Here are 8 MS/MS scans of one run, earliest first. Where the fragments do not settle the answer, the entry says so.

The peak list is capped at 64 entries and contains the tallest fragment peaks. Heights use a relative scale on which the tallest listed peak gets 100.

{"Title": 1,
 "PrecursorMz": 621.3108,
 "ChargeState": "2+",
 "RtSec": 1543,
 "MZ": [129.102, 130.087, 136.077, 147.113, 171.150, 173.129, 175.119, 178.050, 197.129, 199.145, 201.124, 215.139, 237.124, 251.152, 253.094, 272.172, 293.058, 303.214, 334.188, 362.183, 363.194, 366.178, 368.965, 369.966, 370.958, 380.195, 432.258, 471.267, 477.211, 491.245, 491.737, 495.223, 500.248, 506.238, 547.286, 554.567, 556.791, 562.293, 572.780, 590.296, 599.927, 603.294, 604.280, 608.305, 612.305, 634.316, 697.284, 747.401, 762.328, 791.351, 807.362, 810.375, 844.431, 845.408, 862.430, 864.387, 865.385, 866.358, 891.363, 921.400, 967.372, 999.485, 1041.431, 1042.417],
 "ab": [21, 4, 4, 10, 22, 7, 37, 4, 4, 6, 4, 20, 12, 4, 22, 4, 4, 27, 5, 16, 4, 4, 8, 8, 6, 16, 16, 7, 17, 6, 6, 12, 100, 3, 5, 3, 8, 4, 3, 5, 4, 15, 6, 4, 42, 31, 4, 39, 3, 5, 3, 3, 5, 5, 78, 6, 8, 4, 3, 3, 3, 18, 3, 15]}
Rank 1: ELHDLSDEKR
Assignment confidence: 99%
Precursor mass error: +1.8 ppm | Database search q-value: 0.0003 | Order not fixed by the main ion series: none
Identified fragments: internal-LS-CO = 173.129; y1+ = 175.119; internal-LS = 201.124; a2+ = 215.139; internal-LH = 251.152; internal-HD = 253.094; y2+ = 303.214; b3-H2O+ = 362.183; internal-LHD = 366.178; b3+ = 380.195; y3+ = 432.258; b4-H2O+ = 477.211; y8-H2O++ = 491.245; y8-NH3++ = 491.737; b4+ = 495.223; y8++ = 500.248; y4+ = 547.286; y9++ = 556.791; b5-H2O+ = 590.296; b5+ = 608.305; precursor-H2O++ = 612.305; y5+ = 634.316; y6+ = 747.401; y7-NH3+ = 845.408; y7+ = 862.430; b8-H2O+ = 921.400; y8+ = 999.485

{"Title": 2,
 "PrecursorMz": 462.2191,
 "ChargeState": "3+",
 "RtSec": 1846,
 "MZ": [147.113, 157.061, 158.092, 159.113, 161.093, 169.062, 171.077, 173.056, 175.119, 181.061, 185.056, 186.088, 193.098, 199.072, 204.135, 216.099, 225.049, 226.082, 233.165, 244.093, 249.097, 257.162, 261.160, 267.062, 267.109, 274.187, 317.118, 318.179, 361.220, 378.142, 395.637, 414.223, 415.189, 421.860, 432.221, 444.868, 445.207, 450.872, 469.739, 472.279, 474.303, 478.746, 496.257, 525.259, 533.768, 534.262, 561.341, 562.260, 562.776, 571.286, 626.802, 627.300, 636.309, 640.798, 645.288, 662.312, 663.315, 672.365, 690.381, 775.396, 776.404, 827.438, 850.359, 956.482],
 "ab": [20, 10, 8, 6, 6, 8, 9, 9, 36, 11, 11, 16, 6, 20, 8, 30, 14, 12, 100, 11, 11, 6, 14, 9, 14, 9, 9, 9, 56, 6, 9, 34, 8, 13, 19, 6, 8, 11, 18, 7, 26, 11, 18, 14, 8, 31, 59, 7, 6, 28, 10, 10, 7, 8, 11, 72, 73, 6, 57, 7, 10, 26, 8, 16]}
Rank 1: NEGQEHESLSVR
Assignment confidence: 99%
Precursor mass error: -1.7 ppm | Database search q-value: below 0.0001 | Order not fixed by the main ion series: N1-E2, G3-Q4
Identified fragments: y1-NH3+ = 158.092; y1+ = 175.119; internal-GQ = 186.088; a2+ = 216.099; b2-H2O+ = 226.082; b2+ = 244.093; internal-EH-H2O = 249.097; y2-NH3+ = 257.162; internal-EH = 267.109; y2+ = 274.187; y3+ = 361.220; y7++ = 414.223; y8-H2O++ = 469.739; y4+ = 474.303; y8++ = 478.746; y9-H2O++ = 533.768; y9-NH3++ = 534.262; y5+ = 561.341; y10-NH3++ = 562.776; y10++ = 571.286; y11-H2O++ = 626.802; y11-H2O++ 13C = 627.300; y6-H2O+ = 672.365; y6+ = 690.381; y7+ = 827.438; y8+ = 956.482

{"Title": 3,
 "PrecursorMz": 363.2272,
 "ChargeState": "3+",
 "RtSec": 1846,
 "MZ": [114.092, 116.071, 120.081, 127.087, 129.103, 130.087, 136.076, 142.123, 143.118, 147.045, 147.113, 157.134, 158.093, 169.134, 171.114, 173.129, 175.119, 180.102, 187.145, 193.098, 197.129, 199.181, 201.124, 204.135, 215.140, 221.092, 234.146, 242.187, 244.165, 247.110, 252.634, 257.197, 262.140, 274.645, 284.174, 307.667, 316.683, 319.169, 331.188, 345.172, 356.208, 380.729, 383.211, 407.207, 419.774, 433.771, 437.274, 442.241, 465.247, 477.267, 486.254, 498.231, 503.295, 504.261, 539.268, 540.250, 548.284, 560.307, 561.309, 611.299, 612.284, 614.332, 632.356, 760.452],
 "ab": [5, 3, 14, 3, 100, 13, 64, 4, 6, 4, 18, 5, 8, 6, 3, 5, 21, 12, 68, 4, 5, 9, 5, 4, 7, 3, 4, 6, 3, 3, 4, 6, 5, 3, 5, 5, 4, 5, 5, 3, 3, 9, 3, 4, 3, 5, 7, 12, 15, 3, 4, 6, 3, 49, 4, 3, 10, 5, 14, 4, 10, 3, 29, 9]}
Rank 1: TIIKKPTMR
Assignment confidence: 99%
Precursor mass error: +1.3 ppm | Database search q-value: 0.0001 | Order not fixed by the main ion series: T1-I2, T7-M8
Identified fragments: y1-NH3+ = 158.093; y1+ = 175.119; a2+ = 187.145; b2-H2O+ = 197.129; b2+ = 215.140; y4++ = 252.634; y5++ = 316.683; y6++ = 380.729; y3+ = 407.207; y7++ = 437.274; y4-H2O+ = 486.254; y4+ = 504.261; y5+ = 632.356; y6+ = 760.452

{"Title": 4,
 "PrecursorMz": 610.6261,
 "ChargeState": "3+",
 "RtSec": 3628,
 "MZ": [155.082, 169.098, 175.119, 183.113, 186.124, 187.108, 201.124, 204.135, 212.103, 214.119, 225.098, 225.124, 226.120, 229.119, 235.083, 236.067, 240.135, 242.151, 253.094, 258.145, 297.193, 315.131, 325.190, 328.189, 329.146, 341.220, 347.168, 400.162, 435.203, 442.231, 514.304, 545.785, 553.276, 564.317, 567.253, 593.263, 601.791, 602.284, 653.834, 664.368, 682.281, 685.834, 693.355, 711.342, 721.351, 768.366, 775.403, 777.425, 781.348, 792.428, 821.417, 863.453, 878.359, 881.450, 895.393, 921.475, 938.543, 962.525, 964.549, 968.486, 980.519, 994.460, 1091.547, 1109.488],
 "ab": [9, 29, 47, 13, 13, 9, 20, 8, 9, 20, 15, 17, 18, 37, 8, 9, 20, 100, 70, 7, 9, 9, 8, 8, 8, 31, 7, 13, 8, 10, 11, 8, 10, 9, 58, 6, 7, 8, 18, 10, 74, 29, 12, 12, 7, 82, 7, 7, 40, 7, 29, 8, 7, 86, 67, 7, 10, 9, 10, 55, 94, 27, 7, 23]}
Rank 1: YGPAAPGGIVDHM[+15.9949]IC[+57.0215]AGK
Assignment confidence: 60%
Identified fragments: y2-H2O+ = 186.124; y2-NH3+ = 187.108; y2+ = 204.135; y3-NH3+ = 258.145; y4+ = 435.203; y13-CH4SO++ = 653.834; y13++ = 685.834; y14++ = 721.351
Probable second peptide in the scan: DHFQEFIER (2+, m/z 610.79): y1+ = 175.119; b2+ = 253.094; b3+ = 400.162; y4+ = 564.317; y5+ = 693.355; y6+ = 821.417; y7+ = 968.486

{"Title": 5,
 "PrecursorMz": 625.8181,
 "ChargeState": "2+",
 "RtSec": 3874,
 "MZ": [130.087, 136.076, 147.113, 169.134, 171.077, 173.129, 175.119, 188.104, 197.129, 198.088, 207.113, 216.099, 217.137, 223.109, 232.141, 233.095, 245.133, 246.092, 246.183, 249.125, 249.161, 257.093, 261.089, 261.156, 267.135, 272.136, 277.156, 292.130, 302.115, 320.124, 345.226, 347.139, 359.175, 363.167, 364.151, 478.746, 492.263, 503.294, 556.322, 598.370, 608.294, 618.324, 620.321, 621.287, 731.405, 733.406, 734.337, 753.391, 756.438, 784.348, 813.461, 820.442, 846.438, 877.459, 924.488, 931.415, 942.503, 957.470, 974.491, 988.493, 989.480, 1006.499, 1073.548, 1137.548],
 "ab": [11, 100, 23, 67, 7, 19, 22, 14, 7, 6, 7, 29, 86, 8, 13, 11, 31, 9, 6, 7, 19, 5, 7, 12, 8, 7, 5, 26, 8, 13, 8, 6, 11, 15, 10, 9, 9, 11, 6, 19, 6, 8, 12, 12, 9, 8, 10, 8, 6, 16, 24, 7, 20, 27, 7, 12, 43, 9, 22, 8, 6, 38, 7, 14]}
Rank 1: LMEGSLQM[+15.9949]IGR
Assignment confidence: 99%
Precursor mass error: +4.6 ppm | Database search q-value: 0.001 | Order not fixed by the main ion series: none
Identified fragments: y1+ = 175.119; a2+ = 217.137; y2+ = 232.141; b2+ = 245.133; y3+ = 345.226; y4+ = 492.263; y5-CH4SO+ = 556.322; y5+ = 620.321; y6+ = 733.406; y7-CH4SO+ = 756.438; y8-CH4SO+ = 813.461; y7+ = 820.442; y8+ = 877.459; y9-CH4SO+ = 942.503; y9-H2O+ = 988.493; y9-NH3+ = 989.480; y9+ = 1006.499; y10-CH4SO+ = 1073.548; y10+ = 1137.548
Probable second peptide in the scan: IYQDLDLTNR (2+, m/z 625.82): b2+ = 277.156; y4+ = 503.294; y5+ = 618.324; y6+ = 731.405; y7+ = 846.438; y8+ = 974.491

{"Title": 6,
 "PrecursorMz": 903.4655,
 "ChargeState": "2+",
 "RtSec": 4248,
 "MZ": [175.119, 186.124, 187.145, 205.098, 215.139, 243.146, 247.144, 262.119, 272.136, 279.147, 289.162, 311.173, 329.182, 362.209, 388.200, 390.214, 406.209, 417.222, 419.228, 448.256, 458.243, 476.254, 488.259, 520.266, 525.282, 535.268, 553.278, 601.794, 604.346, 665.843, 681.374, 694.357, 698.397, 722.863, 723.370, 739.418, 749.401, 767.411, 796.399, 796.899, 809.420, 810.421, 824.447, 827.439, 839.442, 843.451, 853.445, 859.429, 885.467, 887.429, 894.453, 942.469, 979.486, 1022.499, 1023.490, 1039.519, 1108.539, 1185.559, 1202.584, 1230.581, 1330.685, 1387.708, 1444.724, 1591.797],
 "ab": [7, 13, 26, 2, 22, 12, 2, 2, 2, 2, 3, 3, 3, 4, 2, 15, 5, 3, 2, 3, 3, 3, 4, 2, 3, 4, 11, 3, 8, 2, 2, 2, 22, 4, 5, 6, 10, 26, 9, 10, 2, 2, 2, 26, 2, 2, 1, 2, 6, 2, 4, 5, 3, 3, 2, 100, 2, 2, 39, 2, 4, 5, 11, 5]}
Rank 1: TLFGGKYPDEPLAQNR
Assignment confidence: 99%
Precursor mass error: +3.1 ppm | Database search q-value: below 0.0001 | Order not fixed by the main ion series: T1-L2, P11-L12
Identified fragments: y1+ = 175.119; internal-GK = 186.124; a2+ = 187.145; internal-FG = 205.098; b2+ = 215.139; internal-GGK = 243.146; internal-FGG = 262.119; y2-NH3+ = 272.136; y2+ = 289.162; b3+ = 362.209; internal-FGGK = 390.214; internal-GGKY = 406.209; y3+ = 417.222; b4+ = 419.228; a5+ = 448.256; b5-H2O+ = 458.243; b5+ = 476.254; y4+ = 488.259; y9++ = 520.266; y10++ = 601.794; b6+ = 604.346; y11++ = 665.843; y6-NH3+ = 681.374; y12++ = 694.357; y6+ = 698.397; y13++ = 722.863; y13++ 13C = 723.370; a7+ = 739.418; b7-H2O+ = 749.401; b7+ = 767.411; y14++ = 796.399; y14++ 13C = 796.899; y7+ = 827.439; precursor-H2O++ = 894.453; y8+ = 942.469; b9+ = 979.486; y9-NH3+ = 1022.499; y9+ = 1039.519; b10+ = 1108.539; y10-NH3+ = 1185.559; y10+ = 1202.584; y11+ = 1330.685; y12+ = 1387.708; y13+ = 1444.724; y14+ = 1591.797

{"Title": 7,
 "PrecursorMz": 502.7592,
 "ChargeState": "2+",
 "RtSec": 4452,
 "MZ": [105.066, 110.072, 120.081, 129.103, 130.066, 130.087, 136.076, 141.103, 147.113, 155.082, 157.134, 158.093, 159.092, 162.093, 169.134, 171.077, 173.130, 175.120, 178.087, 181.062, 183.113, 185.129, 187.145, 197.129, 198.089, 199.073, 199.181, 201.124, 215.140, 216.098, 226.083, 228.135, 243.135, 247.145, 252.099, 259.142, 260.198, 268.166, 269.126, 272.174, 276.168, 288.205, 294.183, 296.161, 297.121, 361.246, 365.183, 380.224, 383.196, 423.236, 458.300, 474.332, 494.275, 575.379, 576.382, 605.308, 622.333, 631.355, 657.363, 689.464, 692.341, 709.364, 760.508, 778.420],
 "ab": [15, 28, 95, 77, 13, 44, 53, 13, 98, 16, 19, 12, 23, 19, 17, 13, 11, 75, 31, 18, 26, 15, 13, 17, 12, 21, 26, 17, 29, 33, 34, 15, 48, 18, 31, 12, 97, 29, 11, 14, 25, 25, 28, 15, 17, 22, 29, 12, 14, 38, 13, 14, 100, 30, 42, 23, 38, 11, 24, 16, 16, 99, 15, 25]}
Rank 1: [-17.0265]-QAISQAFTR
Assignment confidence: 90%
Precursor mass error: -4.8 ppm | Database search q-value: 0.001 | Order not fixed by the main ion series: Q1-I3
Identified fragments: immonium F = 120.081; a2+ = 155.082; y1-NH3+ = 158.093; y1+ = 175.120; y2-NH3+ = 259.142; a3+ = 268.166; y2+ = 276.168; b3+ = 296.161; b4-H2O+ = 365.183; b4+ = 383.196; y3+ = 423.236; y4+ = 494.275; y5-NH3+ = 605.308; y5+ = 622.333; y6-NH3+ = 692.341; y6+ = 709.364

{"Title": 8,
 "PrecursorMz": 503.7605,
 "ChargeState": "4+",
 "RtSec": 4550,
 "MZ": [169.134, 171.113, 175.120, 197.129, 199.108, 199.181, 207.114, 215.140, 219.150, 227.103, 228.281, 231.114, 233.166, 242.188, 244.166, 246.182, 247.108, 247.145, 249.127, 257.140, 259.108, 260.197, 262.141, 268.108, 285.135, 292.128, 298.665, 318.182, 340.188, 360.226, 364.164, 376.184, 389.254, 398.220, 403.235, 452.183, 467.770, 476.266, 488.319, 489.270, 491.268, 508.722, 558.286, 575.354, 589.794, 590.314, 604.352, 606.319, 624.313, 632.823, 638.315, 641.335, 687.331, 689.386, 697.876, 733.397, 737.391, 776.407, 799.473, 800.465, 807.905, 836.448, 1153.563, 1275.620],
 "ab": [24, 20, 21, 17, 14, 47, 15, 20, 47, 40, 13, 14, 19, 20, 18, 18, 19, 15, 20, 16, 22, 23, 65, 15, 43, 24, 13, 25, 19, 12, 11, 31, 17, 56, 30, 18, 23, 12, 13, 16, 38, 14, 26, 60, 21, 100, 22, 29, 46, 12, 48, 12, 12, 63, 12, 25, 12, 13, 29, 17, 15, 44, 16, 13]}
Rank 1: LFHPELPDEM[+15.9949]EREILK
Assignment confidence: 90%
Precursor mass error: +2.2 ppm | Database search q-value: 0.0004 | Order not fixed by the main ion series: L1-H3, P4-E5, D8-I14, L15-K16
Identified fragments: a2+ = 233.166; y2-H2O+ = 242.188; y2+ = 260.197; b3+ = 398.220; y9++ = 589.794; y10-CH4SO++ = 606.319; b5+ = 624.313; y10++ = 638.315; b6+ = 737.391; y13++ = 807.905; y10+ = 1275.620

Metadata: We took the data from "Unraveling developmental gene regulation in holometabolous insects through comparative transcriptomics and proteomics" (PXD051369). In terms of species, the sample is from Bombyx mori. Experimental condition: material: whole animal; time: pupa, day 3 post-pupation; stage: pupa. Cleavage enzyme: trypsin. The mass spectrometer used was Orbitrap Exploris 480, with HCD as the fragmentation method.